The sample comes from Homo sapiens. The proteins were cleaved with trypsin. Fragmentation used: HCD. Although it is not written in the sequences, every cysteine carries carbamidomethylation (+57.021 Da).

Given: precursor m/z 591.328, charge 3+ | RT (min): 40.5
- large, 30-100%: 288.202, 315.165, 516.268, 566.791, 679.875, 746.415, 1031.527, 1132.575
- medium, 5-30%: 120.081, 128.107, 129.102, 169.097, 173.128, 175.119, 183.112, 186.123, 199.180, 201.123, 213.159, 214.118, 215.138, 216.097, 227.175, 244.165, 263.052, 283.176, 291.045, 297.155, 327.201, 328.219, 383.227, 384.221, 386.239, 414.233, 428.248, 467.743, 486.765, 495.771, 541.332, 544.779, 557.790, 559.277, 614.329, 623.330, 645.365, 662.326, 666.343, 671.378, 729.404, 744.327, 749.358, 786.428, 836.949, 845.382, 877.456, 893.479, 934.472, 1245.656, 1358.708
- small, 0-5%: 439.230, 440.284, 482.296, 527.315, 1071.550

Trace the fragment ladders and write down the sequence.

Precursor record: m/z 591.328 | charge 3+ | neutral mass 1770.962 Da.

y-ion ladder, read starting at the C-terminus, from H2O plus a proton (19.018):
y1 175.119: +156.101 = R
y2 288.202: +113.083 = L/I
y? 662.326: +374.124 = an unread stretch
y? 749.358: +87.032 = S
y? 877.456: +128.098 = K
y? 934.472: +57.016 = G
y? 1031.527: +97.055 = P
y? 1132.575: +101.048 = T
y? 1245.656: +113.081 = L/I
Last y ion to MH+: 526.31 = an unread stretch

In the b series, reading runs from the N-terminus and begins at a proton (1.007):
b2 201.123: +200.116 = a gap that could be L/I + S, or T + V
b3 315.165: +114.042 = N
b4 414.233: +99.068 = V
b5 527.315: +113.082 = L/I

Reading, N- to C-terminus: {200.116}NVLLTPGKS{374.124}LR (unresolved stretches are given as masses). L stands for leucine or isoleucine, which have the same mass.

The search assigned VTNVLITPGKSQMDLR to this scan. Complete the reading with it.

200.116 = VT (calculated 200.116)
374.124 = QMD (calculated 374.126)
Whole peptide: calculated 1770.966 Da, measured 1770.962.

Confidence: 99%
Peaks accounted for: 173.128 a2; 175.119 y1; 183.112 b2-H2O; 186.123 int. GK; 199.180 int. LI-CO; 201.123 b2; 213.159 int. VL; 214.118 int. NV; 215.138 int. IT; 216.097 int. TN; 227.175 int. LI; 283.176 int. PGK; 288.202 y2; 297.155 b3-H2O; 315.165 b3; 327.201 int. NVL; 328.219 int. LIT; 384.221 int. TPGK; 386.239 a4; 414.233 b4; 428.248 int. TNVL; 439.230 y7++; 440.284 int. NVLI; 467.743 y8++; 516.268 y9++; 527.315 b5; 557.790 y10-H2O++; 566.791 y10++; 614.329 y11-H2O++; 623.330 y11++; 662.326 y5; 679.875 y12++; 729.404 y13++; 749.358 y6; 786.428 y14++; 836.949 y15++; 877.456 y7; 934.472 y8; 1031.527 y9; 1132.575 y10; 1245.656 y11